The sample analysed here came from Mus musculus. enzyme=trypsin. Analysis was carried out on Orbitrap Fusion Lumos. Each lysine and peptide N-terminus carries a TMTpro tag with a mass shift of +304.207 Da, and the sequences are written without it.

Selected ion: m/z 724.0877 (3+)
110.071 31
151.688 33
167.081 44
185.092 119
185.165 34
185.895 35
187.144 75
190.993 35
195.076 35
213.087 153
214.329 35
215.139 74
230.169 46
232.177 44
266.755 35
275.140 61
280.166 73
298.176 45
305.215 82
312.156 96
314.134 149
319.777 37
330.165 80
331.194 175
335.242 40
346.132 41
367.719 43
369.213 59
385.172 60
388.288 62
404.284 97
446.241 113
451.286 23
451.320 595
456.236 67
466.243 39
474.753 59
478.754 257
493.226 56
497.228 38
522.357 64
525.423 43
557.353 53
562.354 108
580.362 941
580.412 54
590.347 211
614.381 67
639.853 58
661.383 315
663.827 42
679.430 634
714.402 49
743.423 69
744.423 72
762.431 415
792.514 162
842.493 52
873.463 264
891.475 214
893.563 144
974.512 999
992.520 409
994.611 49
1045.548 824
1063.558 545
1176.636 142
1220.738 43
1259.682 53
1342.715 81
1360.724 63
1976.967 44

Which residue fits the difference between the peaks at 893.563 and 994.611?
A gap of 101.048 fits threonine (T), residue mass 101.048.

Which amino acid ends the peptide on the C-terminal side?
Lysine [K].

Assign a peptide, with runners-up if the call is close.
1. VGEATETALTTLVEK (near certain, 99%)

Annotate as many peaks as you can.
b7-H2O: 974.51
y2: 580.36
b8-H2O: 1045.55
y3: 679.43
y1: 451.32
b8: 1063.56
b5: 762.43
b7: 992.52
b4: 661.38
b6-H2O: 873.46
b6: 891.48
b3: 590.35
y4: 792.51
y5: 893.56
b9: 1176.64
a3: 562.35
b1: 404.28
whole tag: 305.22
internal LT-CO: 187.14
internal LT: 215.14
b5-H2O: 744.42
b11-H2O: 1360.72
b10-H2O: 1259.68
y6: 994.61

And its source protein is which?
Sarcoplasmic/endoplasmic reticulum calcium ATPase 1 (Atp2a1, Q8R429), residues 437 to 451.

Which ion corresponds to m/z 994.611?
mz=994.611; ion=y6; description=the last 6 residues (TTLVEK), charge 1+